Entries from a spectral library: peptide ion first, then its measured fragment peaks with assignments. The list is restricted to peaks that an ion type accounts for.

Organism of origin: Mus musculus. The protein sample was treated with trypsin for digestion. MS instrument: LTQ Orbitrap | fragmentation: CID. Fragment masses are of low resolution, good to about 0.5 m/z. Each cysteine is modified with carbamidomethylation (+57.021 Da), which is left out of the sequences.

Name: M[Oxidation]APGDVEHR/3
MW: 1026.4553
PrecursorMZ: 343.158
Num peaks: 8
175.1 4 y1
191.1 10 a2
219.1 10 b2
270.6 36 y4^2 or y7^3
356.7 4 y6^2
405.3 100 y7^2
440.7 8 y8^2
488.3 4 b5
Match confidence: high

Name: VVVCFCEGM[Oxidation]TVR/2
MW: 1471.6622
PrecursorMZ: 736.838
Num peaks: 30
274.2 2 y2
298.2 4 b3
375.3 13 y3
458.3 5 b4
508.3 2 y8^2
522.2 9 y4
577.2 4 a5
579.3 42 y5
588.3 38 y9^2
605.3 16 b5
628.8 10 y10-H2O^2
637.8 100 y10^2
687.3 5 y11^2
690.4 2 y6-H2O
708.3 27 y6
709.4 2 y6 isotope
765.4 8 b6
850.5 4 y7-H2O
868.4 61 y7
894.3 11 b7
951.5 10 b8
997.4 4 y8-H2O
1015.4 74 y8
1098.3 13 b9
1157.4 4 y9-H2O
1175.5 56 y9
1199.4 5 b10
1274.4 30 y10
1280.6 15 b11-H2O
1298.6 19 b11
Match confidence: high

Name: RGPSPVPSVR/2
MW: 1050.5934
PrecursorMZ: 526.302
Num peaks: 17
175.2 14 y1
197.1 3 b2-NH3
398.4 3 b4
440.3 9 y4-H2O
458.3 6 y4
517.7 100 precursor-H2O^2
594.4 30 b6
595.3 6 b6 isotope
654.4 8 y6
750.5 13 a8
778.4 6 b8
838.5 11 y8
839.6 6 y8 isotope
849.5 16 a9
877.6 16 b9
895.6 21 y9
896.5 6 y9 isotope
Match confidence: high

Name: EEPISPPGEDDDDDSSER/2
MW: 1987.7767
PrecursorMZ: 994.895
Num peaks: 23
391.2 2 y3
451.3 1 b4-H2O
469.2 1 b4
478.3 5 y4
538.3 4 b5-H2O
556.4 6 b5
593.2 3 y5
668.9 4 y12^2
708.3 7 y6
717.3 100 y13^2
760.8 26 y14^2
823.4 3 y7
856.9 5 y16-H2O^2
865.9 96 y16^2
938.4 4 y8
1053.4 5 y9
1239.5 9 y11
1336.4 14 y12
1396.5 1 b13
1415.5 6 y13-H2O
1433.6 77 y13
1434.5 1 y13 isotope
1520.5 26 y14
Match confidence: high